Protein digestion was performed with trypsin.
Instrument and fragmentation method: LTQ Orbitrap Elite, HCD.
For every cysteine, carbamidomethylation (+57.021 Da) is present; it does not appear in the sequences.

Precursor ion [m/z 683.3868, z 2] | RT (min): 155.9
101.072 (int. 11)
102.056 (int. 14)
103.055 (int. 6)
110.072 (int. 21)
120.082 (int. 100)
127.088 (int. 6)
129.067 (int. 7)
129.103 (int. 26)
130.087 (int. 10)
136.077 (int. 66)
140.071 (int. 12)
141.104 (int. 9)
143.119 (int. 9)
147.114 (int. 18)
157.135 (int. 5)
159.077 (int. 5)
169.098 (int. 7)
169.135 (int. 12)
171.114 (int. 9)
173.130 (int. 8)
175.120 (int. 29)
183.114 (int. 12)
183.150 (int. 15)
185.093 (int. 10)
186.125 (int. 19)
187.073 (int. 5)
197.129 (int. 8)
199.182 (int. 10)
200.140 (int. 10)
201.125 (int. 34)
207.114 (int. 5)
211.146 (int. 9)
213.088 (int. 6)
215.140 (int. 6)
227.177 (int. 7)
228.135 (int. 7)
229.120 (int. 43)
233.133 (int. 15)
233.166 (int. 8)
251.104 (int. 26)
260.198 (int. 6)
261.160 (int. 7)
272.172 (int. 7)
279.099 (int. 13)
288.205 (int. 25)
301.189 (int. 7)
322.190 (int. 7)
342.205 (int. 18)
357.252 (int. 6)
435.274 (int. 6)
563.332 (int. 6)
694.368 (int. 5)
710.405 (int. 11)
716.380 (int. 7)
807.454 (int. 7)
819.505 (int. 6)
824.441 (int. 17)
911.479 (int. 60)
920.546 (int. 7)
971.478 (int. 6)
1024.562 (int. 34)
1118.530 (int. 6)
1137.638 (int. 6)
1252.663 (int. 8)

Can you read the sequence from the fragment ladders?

With m/z 683.3868 and charge 2+, the precursor has a neutral mass of 1364.759 Da.

Starting from water plus a proton (19.018), the y series reads from the C-terminus:
y1 175.120: +156.102 = R
y2 322.190: +147.070 = F
y3 435.274: +113.084 = L/I
y4 563.332: +128.058 = Q
y5 710.405: +147.073 = F
y6 824.441: +114.036 = N
y7 911.479: +87.038 = S
y8 1024.562: +113.083 = L/I
y9 1137.638: +113.076 = L/I
y10 1252.663: +115.025 = D
Interval from the last y ion to the full peptide (MH+): 113.10 = L/I

b series, read from the N-terminus, beginning at a proton (1.007):
b2 229.120: +228.113 = a gap that may be D + L/I, or E + V, or M + P (this step gives no order)
b3 342.205: +113.085 = L/I

LDILSNFQLFR is the matched peptide, and its calculated mass is 1364.745 Da. Caveat: nothing in these steps tells L from I.

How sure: near certain, 99%
Fragment ions: 101.072 [imm. Q], 120.082 [imm. F], 175.120 [y1], 199.182 [int. IL-CO], 201.125 [a2], 227.177 [int. IL], 229.120 [b2], 233.166 [int. LF-CO], 261.160 [int. LF], 322.190 [y2], 342.205 [b3], 435.274 [y3], 563.332 [y4], 710.405 [y5], 824.441 [y6], 911.479 [y7], 1024.562 [y8], 1137.638 [y9], 1252.663 [y10]